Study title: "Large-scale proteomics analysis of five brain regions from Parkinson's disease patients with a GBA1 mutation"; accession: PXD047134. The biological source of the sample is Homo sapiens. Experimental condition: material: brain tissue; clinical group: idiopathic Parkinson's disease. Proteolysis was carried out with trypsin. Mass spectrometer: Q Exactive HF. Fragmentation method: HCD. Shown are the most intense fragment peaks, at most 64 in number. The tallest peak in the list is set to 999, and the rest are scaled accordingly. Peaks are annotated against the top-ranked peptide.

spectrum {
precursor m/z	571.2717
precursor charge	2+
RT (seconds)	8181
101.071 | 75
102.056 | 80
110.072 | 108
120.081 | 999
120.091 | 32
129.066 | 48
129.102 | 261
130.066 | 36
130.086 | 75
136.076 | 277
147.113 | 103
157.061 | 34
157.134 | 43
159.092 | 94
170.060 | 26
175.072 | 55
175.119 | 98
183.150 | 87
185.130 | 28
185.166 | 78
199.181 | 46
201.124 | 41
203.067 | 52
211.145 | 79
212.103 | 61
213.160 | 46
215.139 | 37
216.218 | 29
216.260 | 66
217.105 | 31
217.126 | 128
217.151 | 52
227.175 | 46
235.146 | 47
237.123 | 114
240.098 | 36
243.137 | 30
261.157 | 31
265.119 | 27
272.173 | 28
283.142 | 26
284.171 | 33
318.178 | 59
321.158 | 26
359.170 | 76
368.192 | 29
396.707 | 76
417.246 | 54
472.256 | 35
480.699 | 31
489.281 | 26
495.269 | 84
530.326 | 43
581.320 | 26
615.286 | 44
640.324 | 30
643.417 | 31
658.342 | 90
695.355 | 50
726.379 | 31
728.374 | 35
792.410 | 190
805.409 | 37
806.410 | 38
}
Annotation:
y1 +K	147.113
y3 +AC	321.158
y6 +NFL	695.355
y7 +P	792.410
y7^2	396.707
b2 +DS	203.067
y1-H2O	129.102
y1-NH3	130.086
a2	175.072
int FPN	359.170
int PNFL	472.256
imm. F	120.081
Proposed sequence: DSFPNFLACK - 0.85
Elemental formula: C52H76N12O15S
Monoisotopic mass: 1140.5274 Da
Precursor mass error: +1.3 ppm
Explained intensity: 41%
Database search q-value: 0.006
From protein: NADH dehydrogenase [ubiquinone] 1 beta subcomplex subunit 7 (NDUFB7, P17568)
Position in protein: 72-81
Protein's organism: Homo sapiens
Order taken from the database: D1-S2, N5-L7, A8-C9